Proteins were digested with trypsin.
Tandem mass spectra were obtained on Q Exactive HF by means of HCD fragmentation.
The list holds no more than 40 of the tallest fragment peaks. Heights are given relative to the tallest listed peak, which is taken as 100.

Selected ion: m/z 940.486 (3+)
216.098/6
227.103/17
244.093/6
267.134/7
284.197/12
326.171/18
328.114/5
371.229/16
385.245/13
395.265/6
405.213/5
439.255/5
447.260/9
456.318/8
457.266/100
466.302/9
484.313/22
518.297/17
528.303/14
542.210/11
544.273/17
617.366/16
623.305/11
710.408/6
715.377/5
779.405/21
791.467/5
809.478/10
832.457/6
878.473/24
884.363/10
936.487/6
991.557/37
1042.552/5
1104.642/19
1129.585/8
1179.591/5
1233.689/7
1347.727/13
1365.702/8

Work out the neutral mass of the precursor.
Applying (m/z − 1.00728) × 3 yields 2818.436 Da.

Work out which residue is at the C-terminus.
It is phenylalanine (F).

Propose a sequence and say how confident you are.
1) AVLYAVSQPDDVDVNEIIVRPTASTF [99%]

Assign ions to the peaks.
267.134: y2, 623.305: y6, 779.405: y7, 878.473: y8, 991.557: y9, 1104.642: y10, 1233.689: y11, 1347.727: y12, 284.197: b3, 447.260: b4, 518.297: b5, 617.366: b6, 832.457: b8, 1365.702: y25-H2O^2, 328.114: internal PDD, 542.210: internal PDDVD

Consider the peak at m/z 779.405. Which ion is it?
The signal at m/z 779.405 corresponds to y7, namely the last 7 residues (RPTASTF), charge 1+.